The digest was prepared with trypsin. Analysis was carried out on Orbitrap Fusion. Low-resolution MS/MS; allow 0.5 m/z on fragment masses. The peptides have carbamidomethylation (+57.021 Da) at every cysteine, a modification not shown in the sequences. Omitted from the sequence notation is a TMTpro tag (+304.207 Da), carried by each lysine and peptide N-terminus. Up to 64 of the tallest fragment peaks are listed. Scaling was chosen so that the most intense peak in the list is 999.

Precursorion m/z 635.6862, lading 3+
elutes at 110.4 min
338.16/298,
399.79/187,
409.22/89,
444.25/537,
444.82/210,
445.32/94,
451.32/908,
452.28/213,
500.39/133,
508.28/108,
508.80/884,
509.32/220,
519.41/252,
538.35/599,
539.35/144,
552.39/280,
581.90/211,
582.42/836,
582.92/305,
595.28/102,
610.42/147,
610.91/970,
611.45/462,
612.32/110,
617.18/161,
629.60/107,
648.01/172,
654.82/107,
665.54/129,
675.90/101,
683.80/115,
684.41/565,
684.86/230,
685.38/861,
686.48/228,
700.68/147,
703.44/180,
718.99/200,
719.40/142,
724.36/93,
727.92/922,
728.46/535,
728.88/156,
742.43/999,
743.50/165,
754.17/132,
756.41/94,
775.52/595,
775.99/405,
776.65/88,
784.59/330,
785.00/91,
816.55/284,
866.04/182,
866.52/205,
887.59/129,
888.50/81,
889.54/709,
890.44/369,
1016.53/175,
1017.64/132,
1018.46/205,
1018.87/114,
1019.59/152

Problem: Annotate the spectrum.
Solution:
742.43 → y6
610.91 → b9 2+
727.92 → b11 2+
451.32 → y3
508.80 → b7 2+
685.38 → y5
582.42 → b8 2+
889.54 → y7
538.35 → y4
775.52 → b12-H2O 2+
684.41 → b10 2+
890.44 → y7 isotope
784.59 → b12 2+
338.16 → y2
816.55 → b5
519.41 → b2
686.48 → y5 isotope
452.28 → y3 isotope
1018.46 → y8
866.04 → b13 2+
703.44 → b4
743.50 → y6 isotope
539.35 → y4 isotope
887.59 → b6
888.50 → b6 isotope

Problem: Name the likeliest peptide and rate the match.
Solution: ITPSLAEFGFSLYR, probability 99%

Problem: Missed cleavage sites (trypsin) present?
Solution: None.

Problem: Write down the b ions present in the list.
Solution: b2, b4, b5, b6, b7, b8, b9, b10, b11, b12 and b13.